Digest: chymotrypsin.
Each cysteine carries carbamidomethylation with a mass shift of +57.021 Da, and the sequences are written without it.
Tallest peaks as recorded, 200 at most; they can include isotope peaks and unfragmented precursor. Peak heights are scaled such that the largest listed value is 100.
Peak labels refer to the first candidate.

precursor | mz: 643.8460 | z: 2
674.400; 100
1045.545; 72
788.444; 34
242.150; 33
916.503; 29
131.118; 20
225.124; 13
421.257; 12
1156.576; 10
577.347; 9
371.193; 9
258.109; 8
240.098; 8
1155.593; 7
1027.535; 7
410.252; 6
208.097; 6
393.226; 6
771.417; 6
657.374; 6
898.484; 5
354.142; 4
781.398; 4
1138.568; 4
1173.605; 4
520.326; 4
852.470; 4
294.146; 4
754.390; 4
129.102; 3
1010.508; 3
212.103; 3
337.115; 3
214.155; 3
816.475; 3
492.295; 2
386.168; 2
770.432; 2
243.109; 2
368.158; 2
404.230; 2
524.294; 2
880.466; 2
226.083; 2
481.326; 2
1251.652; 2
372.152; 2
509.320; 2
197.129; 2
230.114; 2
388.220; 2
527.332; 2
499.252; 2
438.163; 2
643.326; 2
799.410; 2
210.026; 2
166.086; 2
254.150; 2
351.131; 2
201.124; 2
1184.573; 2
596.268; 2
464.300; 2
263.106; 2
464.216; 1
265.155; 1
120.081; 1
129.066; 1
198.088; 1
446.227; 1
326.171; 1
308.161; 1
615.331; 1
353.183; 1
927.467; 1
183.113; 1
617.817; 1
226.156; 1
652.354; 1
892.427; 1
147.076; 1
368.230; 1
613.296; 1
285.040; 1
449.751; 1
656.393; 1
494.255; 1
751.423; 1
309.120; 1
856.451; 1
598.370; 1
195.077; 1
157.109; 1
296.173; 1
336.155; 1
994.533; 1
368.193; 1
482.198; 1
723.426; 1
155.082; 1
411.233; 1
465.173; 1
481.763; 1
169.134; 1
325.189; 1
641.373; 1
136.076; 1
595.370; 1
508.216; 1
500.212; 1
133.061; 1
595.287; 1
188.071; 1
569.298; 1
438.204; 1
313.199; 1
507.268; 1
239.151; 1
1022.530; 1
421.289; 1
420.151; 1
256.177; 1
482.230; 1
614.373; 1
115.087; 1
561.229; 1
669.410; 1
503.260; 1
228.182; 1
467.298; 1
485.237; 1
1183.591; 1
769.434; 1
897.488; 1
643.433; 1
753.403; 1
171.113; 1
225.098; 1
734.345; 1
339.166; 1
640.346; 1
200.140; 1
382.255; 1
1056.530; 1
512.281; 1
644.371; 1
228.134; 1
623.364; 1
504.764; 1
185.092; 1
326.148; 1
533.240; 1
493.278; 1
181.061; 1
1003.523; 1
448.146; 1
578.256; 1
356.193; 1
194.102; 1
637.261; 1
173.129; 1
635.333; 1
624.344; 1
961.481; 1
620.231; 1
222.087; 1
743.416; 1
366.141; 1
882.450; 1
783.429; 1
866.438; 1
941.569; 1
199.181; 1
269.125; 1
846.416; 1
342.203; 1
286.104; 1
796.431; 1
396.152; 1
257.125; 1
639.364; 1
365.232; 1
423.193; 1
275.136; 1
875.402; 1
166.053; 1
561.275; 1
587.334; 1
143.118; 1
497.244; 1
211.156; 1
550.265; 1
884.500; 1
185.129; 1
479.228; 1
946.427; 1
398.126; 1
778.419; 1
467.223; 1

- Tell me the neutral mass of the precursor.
  1285.677 Da = 2 × (m/z − 1.00728).

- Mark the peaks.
  y(1) at 166.086, y(2) at 265.155, y(3) at 421.257, y(4) at 520.326, y(5) at 577.347, y(6) at 674.400, y(7) at 788.444, y(8) at 916.503, y(9) at 1045.545, y(10) at 1173.605, b(2) at 242.150, b(3) at 371.193, b(4) at 499.252, b(5) at 613.296, b(8) at 866.438, y(3)-NH3 at 404.230, y(6)-NH3 at 657.374, y(7)-NH3 at 771.417, y(9)-H2O at 1027.535, y(10)-H2O at 1155.593, y(10)-NH3 at 1156.576, b(2)-NH3 at 225.124, b(3)-H2O at 353.183, b(4)-NH3 at 482.230, b(5)-H2O at 595.287, b(5)-NH3 at 596.268, b(9)-NH3++ at 503.260, a(2) at 214.155, precursor-NH3++ at 635.333, int. PG at 155.082, int. NP at 212.103, int. VR-CO at 228.182, int. QE-CO at 230.114, int. QE-H2O at 240.098, int. QN at 243.109, int. PGV at 254.150, int. VR at 256.177, int. QE at 258.109, int. NPG at 269.125, int. GVR at 313.199, int. EQN-H2O at 354.142, int. QEQ-H2O at 368.158, int. NPGV at 368.193, int. EQN at 372.152, int. QEQ at 386.168, int. PGVR at 410.252, int. QEQN at 500.212, int. PGVRV at 509.320, immonium F at 120.081

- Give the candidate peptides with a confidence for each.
  #1 LQEQNPGVRVF (prob. 0.99)

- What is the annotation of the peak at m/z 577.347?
  The peak at m/z 577.347 belongs to y(5), i.e. the last 5 residues (GVRVF), charge 1+.

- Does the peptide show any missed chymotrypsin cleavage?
  1, on the C-terminal side of L1.